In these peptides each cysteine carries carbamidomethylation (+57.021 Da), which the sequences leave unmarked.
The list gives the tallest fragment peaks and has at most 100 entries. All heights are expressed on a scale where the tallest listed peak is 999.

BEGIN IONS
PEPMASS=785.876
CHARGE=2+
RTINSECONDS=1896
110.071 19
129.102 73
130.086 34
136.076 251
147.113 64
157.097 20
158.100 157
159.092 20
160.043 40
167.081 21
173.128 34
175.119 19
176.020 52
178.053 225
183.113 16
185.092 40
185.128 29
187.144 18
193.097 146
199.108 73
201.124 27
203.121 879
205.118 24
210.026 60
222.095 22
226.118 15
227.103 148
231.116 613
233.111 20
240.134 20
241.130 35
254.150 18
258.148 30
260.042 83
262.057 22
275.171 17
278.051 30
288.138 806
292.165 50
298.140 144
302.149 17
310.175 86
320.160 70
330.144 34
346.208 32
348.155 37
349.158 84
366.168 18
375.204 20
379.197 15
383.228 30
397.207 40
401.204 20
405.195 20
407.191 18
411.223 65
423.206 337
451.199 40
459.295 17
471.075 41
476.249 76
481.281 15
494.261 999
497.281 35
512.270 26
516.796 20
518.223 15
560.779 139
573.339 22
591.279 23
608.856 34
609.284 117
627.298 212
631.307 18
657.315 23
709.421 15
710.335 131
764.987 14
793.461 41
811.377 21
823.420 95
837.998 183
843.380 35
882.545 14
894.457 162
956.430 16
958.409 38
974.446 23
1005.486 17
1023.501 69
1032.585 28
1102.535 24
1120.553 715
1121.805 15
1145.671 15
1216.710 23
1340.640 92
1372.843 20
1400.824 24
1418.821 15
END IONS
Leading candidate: MVGYPEALTDPSYK
Certainty: almost certain, 99%
Could also be: none
Formula: C71H107N15O23S
Matched intensity: 76%
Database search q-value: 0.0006
Protein match: Multifunctional protein CAD (CAD, P27708)
Position in protein: 33-46
Neutral mass: 1569.737 Da
Termini: one end was not made by the enzyme
Fragment annotation:
129.102: y1-18
130.086: y1-17
136.076: Y immonium
147.113: y1
157.097: internal-VG
167.081: internal-PS-18
185.092: internal-PS
185.128: internal-AL
199.108: internal-PE-28
203.121: a2
227.103: internal-PE
231.116: b2
288.138: b3
292.165: y2-18
298.140: internal-PEA
310.175: y2
320.160: internal-VGY
330.144: internal-PSY-18
348.155: internal-PSY
379.197: y3-18
397.207: y3
401.204: internal-ALTD
411.223: internal-PEAL
423.206: a4
451.199: b4
476.249: y4-18
494.261: y4
512.270: internal-PEALT
560.779: y10(2+)
591.279: y5-18
609.284: y5
627.298: internal-PEALTD
710.335: y6
823.420: y7
894.457: y8
1005.486: y9-18
1023.501: y9
1102.535: y10-18
1120.553: y10
1340.640: y12

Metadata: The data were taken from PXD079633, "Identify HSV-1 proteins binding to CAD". Sample from Homo sapiens. Recorded for this sample: strain: HEK293T; material: cell lysate; genotype: overexpression of Flag-tagged CAD; treatment: HSV-1 infection. Cleaved with trypsin. Acquired on Q Exactive with HCD.